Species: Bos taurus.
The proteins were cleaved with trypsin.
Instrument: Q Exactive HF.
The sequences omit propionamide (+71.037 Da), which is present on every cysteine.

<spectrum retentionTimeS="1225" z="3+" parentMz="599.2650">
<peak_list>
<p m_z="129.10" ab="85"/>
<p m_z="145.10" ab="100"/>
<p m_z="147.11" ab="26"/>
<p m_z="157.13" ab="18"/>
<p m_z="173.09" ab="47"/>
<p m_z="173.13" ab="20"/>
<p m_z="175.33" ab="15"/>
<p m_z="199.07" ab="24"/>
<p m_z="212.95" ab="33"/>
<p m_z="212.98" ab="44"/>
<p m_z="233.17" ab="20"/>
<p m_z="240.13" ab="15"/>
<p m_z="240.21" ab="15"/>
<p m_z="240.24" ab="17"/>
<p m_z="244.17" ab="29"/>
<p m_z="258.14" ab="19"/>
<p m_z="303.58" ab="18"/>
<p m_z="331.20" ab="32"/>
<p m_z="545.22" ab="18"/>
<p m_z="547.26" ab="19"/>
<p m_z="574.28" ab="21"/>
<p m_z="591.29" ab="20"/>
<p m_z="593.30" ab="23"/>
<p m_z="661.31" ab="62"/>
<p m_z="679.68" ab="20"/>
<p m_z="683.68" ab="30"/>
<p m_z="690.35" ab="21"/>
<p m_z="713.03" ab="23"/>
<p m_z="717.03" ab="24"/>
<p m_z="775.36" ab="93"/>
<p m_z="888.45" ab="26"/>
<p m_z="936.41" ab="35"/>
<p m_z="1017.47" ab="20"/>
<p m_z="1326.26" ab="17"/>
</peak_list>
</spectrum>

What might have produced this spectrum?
{"TASSDTSEELNSQDSPK": 0.99}

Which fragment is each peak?
y1 at 147.11 | y2 at 244.17 | y3 at 331.20 | y5 at 574.28 | y6 at 661.31 | y7 at 775.36 | y8 at 888.45 | y9 at 1017.47 | b2 at 173.09 | y1-H2O at 129.10 | b6-H2O at 545.22 | a2 at 145.10

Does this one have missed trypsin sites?
No missed cleavages.

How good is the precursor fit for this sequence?
Compared with the calculated m/z (599.2658), the error amounts to -1.3 ppm.

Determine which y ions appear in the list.
y1, y2, y3, y5, y6, y7, y8 and y9.

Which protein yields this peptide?
Na(+)/H(+) exchange regulatory cofactor NHE-RF1 (NHERF1, Q3SZK8), residues 296 to 312.